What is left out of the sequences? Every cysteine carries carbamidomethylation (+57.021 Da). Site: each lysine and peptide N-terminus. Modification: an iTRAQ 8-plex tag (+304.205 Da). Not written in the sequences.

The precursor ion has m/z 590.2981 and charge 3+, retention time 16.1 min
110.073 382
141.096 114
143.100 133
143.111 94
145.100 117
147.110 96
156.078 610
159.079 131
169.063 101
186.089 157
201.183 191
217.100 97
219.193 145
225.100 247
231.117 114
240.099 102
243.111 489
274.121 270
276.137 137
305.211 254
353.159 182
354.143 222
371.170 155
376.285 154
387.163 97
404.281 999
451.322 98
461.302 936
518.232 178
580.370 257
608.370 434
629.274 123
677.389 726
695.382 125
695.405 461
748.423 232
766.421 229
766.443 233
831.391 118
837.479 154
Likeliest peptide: VGFSAATGQQFQSH
Match probability: 99%
Molecular formula: C71[13C]7H117N22[15N]O24; Precursor error: -6.9 ppm; Cleavages seen: 11 of 13; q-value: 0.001; Neutral mass: 1767.872 Da; Termini: one end was not made by the enzyme
Interpreted peaks:
110.073 382 Imm-H
141.096 114 ?
143.100 133 ?
143.111 94 ?
145.100 117 ?
147.110 96 ?
156.078 610 y1
159.079 131 SA internal
169.063 101 ?
186.089 157 y3^2+
201.183 191 ?
217.100 97 ?
219.193 145 ?
225.100 247 y2-H2O
231.117 114 ?
240.099 102 ?
243.111 489 y2
274.121 270 ?
276.137 137 QF internal
305.211 254 ?
353.159 182 y3-H2O
354.143 222 y3-NH3
371.170 155 y3
376.285 154 a1
387.163 97 ?
404.281 999 b1
451.322 98 ?
461.302 936 b2
518.232 178 y4
580.370 257 a3
608.370 434 b3
629.274 123 y5-NH3
677.389 726 b4-H2O
695.382 125 ?
695.405 461 b4
748.423 232 b5-H2O
766.421 229 ?
766.443 233 b5
831.391 118 y7
837.479 154 b6

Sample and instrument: Source organism: Arachis hypogaea. The sample: run type: fraction series; material: shell; extract: high-pH reversed-phase peptide fraction; itraq channels: mixed treatment conditions. Proteolytic enzyme: trypsin. The instrument was TripleTOF 5600.